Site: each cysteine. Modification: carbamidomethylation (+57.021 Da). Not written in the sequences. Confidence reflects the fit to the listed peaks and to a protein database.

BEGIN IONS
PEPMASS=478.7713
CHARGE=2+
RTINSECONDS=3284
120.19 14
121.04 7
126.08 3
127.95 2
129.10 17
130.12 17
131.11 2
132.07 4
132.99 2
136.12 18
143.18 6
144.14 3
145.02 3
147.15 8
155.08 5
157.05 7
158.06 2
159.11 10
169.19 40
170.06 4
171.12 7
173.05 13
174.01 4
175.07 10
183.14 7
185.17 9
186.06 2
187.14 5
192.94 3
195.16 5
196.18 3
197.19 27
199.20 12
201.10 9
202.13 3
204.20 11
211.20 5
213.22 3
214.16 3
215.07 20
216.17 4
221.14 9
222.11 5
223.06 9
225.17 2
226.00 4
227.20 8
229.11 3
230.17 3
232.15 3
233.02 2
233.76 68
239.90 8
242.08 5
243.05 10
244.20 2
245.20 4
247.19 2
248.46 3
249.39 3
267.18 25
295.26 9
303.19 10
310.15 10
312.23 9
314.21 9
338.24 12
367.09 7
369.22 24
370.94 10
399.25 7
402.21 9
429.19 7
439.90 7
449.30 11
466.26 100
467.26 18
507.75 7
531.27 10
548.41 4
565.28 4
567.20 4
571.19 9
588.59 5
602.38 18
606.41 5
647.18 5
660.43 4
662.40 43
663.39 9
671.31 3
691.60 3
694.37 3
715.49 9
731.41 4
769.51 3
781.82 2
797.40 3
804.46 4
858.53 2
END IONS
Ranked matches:
#1 FFPVPPPR: 0.99
Molecular formula: C49H69N11O9
Protein's organism: Mycolicibacterium smegmatis
Measured neutral mass: 955.528 Da
Residues the ladder does not order: none
Annotation:
y1-H2O+: 157.05
y1+: 175.07
y4++: 233.76
a2+: 267.18
b2+: 295.26
y3+: 369.22
y4-NH3+: 449.30
y4+: 466.26
y4+ isotope: 467.26
y5+: 565.28
y6+: 662.40
y6+ isotope: 663.39

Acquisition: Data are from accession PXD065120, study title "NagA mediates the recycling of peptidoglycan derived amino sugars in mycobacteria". Sample source (organism): Mycolicibacterium smegmatis. Conditions of this sample: material: whole cells; medium: Middlebrook 7H9; time: mid-exponential phase (OD600 0.8); genotype: nagA deletion mutant. Peptides were produced with trypsin as the protease. Mass spectrometer: Orbitrap Fusion. The fragment scans are low resolution (about ±0.5 m/z).